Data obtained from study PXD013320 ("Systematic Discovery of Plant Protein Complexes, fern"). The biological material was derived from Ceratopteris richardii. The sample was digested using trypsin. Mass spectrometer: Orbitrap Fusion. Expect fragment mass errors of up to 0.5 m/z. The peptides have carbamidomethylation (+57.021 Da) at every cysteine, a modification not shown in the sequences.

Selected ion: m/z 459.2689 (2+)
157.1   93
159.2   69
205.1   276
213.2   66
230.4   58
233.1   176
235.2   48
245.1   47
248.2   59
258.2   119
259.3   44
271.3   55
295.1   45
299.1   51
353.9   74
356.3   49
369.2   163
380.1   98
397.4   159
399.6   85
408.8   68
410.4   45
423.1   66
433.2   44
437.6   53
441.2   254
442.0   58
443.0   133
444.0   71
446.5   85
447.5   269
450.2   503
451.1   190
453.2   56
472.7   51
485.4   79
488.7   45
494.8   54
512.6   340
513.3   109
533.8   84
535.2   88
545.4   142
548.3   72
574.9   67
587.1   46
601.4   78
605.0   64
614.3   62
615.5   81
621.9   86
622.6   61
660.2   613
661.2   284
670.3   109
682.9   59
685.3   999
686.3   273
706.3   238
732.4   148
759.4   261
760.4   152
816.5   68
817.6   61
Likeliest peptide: TGVDALLTK (99%)
PTMs: none
Molecular formula: C40H72N10O14
Explained intensity: 29%
Cleavages seen: 5 of 8
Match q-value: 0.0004
Organism: Ceratopteris richardii
Stretches of unproven order: A5-L7, T8-K9
Peak identities:
157.1   93 <n/a>
159.2   69 <b2>
205.1   276 <n/a>
213.2   66 <n/a>
230.4   58 <n/a>
233.1   176 <n/a>
235.2   48 <n/a>
245.1   47 <n/a>
248.2   59 <y2>
258.2   119 <b3>
259.3   44 <n/a>
271.3   55 <n/a>
295.1   45 <n/a>
299.1   51 <n/a>
353.9   74 <n/a>
356.3   49 <n/a>
369.2   163 <n/a>
380.1   98 <y7^2>
397.4   159 <n/a>
399.6   85 <n/a>
408.8   68 <n/a>
410.4   45 <n/a>
423.1   66 <n/a>
433.2   44 <n/a>
437.6   53 <n/a>
441.2   254 <n/a>
442.0   58 <n/a>
443.0   133 <n/a>
444.0   71 <n/a>
446.5   85 <n/a>
447.5   269 <n/a>
450.2   503 <precursor-H2O^2>
451.1   190 <n/a>
453.2   56 <n/a>
472.7   51 <n/a>
485.4   79 <n/a>
488.7   45 <n/a>
494.8   54 <n/a>
512.6   340 <n/a>
513.3   109 <n/a>
533.8   84 <n/a>
535.2   88 <n/a>
545.4   142 <y5>
548.3   72 <n/a>
574.9   67 <n/a>
587.1   46 <n/a>
601.4   78 <n/a>
605.0   64 <n/a>
614.3   62 <n/a>
615.5   81 <n/a>
621.9   86 <n/a>
622.6   61 <n/a>
660.2   613 <y6>
661.2   284 <y6+i>
670.3   109 <b7>
682.9   59 <n/a>
685.3   999 <n/a>
686.3   273 <n/a>
706.3   238 <n/a>
732.4   148 <n/a>
759.4   261 <y7>
760.4   152 <y7+i>
816.5   68 <y8>
817.6   61 <n/a>